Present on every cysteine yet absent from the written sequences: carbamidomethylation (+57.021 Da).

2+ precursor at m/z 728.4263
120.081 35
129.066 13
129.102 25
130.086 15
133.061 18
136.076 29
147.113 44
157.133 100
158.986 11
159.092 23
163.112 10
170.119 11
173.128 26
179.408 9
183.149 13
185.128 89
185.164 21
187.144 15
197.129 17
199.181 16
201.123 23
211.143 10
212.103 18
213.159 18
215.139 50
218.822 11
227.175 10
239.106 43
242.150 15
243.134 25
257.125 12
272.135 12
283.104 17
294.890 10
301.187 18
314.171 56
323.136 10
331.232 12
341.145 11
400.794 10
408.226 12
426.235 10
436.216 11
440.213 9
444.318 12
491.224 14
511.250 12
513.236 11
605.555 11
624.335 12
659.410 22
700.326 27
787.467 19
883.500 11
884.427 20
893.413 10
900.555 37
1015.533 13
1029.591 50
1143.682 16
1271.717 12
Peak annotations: 157.133 [a2]; 185.128 [b2]; 314.171 [b3]; 1029.591 [y9]; 147.113 [y1]; 900.555 [y8]; 129.102 [y1-H2O]; 659.410 [y6]; 787.467 [y7]; 130.086 [y1-NH3]; 331.232 [y3]; 444.318 [y4]; 1271.717 [y11]
Candidate sequences:
#1 ALEIELQSQLALK - high, 99%
Mods: none
Molecular formula: C65H114N16O21
Intensity explained: 39%
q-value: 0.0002
Protein match: Keratin, type I cytoskeletal 10 (KRT10, P13645)
Protein positions: 374-386

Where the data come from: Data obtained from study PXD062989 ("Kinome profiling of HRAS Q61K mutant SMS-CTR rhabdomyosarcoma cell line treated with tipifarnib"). organism=Homo sapiens. Experimental condition: strain: SMS-CTR; material: rhabdomyosarcoma cell line; genotype: HRAS Q61K mutant; extract: multiplexed kinase inhibitor bead enrichment. Enzymatic digestion was performed using trypsin. Tandem mass spectra were obtained on Q Exactive HF by means of HCD fragmentation.